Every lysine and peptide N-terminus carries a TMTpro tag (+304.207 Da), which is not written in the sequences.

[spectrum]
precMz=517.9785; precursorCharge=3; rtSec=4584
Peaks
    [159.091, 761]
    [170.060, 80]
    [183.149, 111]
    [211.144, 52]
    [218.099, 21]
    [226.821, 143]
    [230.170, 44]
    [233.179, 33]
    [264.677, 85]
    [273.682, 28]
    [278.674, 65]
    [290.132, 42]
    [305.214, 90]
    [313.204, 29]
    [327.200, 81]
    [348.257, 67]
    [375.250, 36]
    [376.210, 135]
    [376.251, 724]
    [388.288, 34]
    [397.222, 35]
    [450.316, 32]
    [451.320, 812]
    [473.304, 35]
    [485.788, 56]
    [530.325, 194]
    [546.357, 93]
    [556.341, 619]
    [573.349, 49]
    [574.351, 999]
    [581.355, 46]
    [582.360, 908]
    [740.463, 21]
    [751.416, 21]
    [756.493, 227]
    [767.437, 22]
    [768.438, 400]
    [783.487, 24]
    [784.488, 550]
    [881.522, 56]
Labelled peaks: 451.320 y1 +K, 582.360 y2 +M, 768.438 y3 +W, 881.522 y4 +L, 376.251 b1 +A, 473.304 b2 +P, 574.351 b3 +T, 784.488 b5 +PL, 751.416 y3-NH3, 376.210 y3-NH3++, 556.341 b3-H2O, 348.257 a1, 546.357 a3, 756.493 a5, 183.149 internal PL-CO, 211.144 internal PL, 397.222 internal PLW, 159.091 Imm-W, 305.214 intact tag
Top hit: APTPLWMK
Estimated probability: 99%
Theoretical neutral mass: 1550.9140 Da
Precursor mass error: -0.2 ppm
Intensity explained: 85%
Bond coverage: 7 of 7
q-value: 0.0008
Measured neutral mass: 1550.914 Da
Residues whose order the peaks leave open: none

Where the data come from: Protease for the digest: trypsin. Instrument for these spectra: Orbitrap Fusion Lumos.